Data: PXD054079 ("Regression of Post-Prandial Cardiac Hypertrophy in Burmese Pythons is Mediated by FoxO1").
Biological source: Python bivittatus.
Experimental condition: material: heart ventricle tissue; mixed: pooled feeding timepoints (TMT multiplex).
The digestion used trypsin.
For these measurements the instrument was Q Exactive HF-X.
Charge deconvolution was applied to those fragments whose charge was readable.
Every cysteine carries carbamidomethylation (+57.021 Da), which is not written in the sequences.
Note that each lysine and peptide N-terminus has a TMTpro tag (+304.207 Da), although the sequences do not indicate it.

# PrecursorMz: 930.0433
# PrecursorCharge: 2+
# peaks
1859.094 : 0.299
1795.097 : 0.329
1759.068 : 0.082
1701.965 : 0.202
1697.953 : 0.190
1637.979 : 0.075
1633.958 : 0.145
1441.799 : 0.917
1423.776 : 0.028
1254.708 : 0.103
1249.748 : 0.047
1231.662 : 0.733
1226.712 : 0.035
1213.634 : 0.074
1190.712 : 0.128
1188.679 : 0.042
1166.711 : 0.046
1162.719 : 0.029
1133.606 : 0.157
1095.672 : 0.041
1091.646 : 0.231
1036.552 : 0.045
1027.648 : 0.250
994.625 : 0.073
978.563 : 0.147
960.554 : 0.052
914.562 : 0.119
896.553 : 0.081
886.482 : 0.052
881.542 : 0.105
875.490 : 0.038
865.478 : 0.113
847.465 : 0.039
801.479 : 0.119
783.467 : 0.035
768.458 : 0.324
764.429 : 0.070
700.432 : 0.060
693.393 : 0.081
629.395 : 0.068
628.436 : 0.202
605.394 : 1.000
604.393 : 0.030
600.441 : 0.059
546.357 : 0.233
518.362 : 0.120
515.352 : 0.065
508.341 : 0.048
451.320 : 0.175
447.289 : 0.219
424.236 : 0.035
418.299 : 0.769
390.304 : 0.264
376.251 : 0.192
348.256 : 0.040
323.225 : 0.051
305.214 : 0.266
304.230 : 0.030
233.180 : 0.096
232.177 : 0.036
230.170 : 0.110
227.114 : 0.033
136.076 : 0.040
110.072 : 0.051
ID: AAVM[+15.9949]ATLLYPGK
Est. probability: 90%
Next best: none
Mods: oxidation on M4
Precursor error: -8.8 ppm
Backbone bonds with an ion: 11 of 11
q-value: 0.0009
Protein: Methylthioribulose-1-phosphate dehydratase (APIP, A0A9F2KWJ5)
Organism: Python bivittatus
Order taken from the database: none
Fragment ions: y(1) at 451.320, y(2) at 508.341, y(3) at 605.394, y(4) at 768.458, y(5) at 881.542, y(6) at 994.625, y(7) at 1095.672, y(8) at 1166.711, b(1) at 376.251, b(2) at 447.289, b(3) at 546.357, b(4) at 693.393, b(5) at 764.429, b(6) at 865.478, b(7) at 978.563, b(8) at 1091.646, b(9) at 1254.708, y(9)-CH4SO at 1249.748, b(4)-CH4SO at 629.395, b(5)-CH4SO at 700.432, b(6)-CH4SO at 801.479, b(6)-H2O at 847.465, b(7)-CH4SO at 914.562, b(7)-H2O at 960.554, b(8)-CH4SO at 1027.648, b(9)-CH4SO at 1190.712, a(1) at 348.256, a(3) at 518.362, a(9) at 1226.712, p at 1859.094, imm Y at 136.076, whole tag at 305.214